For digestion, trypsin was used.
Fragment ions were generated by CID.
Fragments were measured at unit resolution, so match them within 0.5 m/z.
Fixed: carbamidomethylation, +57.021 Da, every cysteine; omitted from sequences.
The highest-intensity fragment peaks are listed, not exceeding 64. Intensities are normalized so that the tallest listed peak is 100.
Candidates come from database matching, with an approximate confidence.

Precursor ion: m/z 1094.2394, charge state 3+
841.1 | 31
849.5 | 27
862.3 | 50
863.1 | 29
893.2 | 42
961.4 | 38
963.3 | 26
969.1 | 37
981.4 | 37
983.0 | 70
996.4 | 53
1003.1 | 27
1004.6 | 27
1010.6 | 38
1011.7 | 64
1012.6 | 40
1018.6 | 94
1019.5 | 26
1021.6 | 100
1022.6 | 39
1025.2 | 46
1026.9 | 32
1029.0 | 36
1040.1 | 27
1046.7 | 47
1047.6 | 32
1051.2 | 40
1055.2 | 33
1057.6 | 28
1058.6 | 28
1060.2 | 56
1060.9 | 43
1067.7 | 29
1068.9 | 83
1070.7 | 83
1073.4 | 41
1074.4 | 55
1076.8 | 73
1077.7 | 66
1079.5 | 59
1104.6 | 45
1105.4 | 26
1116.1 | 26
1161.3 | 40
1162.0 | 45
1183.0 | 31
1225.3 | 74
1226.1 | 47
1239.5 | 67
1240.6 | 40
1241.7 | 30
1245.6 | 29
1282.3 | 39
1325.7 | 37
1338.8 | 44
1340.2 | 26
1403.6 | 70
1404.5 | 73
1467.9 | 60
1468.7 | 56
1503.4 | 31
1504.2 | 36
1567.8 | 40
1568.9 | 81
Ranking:
#1 RIQLLEEELDRAQEQLATALQNLEEAEK (firm, 99%)
Modified residues: none | Matched intensity: 33% | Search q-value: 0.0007 | Measured neutral mass: 3279.696 Da | Stretches of unproven order: R1-I2, Q3-L9, R11-L16, T18-A19
Ions assigned:
1021.6  y18++
1018.6  b17++
1225.3  b21++
1403.6  b24++
983.0  b16++
1239.5  b10
1467.9  b25++
1079.5  y19++
1104.6  b19++
1338.8  b23++
1073.4  y9
1567.8  b27++
1240.6  b10 isotope
1161.3  b20++
1282.3  b22++
1503.4  b26++
1245.6  y11
1004.6  y26+++